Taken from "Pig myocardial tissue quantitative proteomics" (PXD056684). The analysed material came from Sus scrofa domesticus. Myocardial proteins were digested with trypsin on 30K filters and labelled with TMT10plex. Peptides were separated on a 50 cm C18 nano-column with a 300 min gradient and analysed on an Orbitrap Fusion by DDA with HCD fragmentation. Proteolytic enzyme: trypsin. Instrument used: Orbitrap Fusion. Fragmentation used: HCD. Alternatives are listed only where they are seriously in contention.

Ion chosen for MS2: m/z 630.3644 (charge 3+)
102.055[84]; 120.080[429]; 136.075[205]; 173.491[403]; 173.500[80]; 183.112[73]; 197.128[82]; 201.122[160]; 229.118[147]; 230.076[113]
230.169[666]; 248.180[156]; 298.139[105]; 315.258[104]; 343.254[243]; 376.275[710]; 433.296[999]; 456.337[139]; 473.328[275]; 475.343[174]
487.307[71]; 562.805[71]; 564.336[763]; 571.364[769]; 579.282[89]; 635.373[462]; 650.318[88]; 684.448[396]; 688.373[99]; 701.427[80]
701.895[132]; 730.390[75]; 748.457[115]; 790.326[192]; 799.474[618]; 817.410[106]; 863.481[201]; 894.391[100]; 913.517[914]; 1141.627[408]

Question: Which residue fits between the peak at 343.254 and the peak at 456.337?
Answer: The interval measures 113.083 and matches leucine or isoleucine (L/I), residue mass 113.084.

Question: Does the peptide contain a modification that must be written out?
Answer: Modified: yes (a TMT 6/10/11-plex tag on the N-terminus and a TMT 6/10/11-plex tag on K13).

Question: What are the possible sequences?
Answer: [TMT6plex]-ILDIDNIDLAMGK[TMT6plex] [0.99]

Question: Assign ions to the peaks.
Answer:
433.296 y(2)
913.517 b(6)
571.364 b(3)
564.336 y(3)
376.275 y(1)
230.169 intact tag
799.474 b(5)
635.373 y(4)
1141.627 b(8)
684.448 b(4)
343.254 b(1)
863.481 y(6)
201.122 internal-LD-CO
229.118 internal-LD
456.337 b(2)
748.457 y(5)
230.076 internal-DN
315.258 a(1)

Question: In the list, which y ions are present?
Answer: y1, y2, y3, y4, y5 and y6.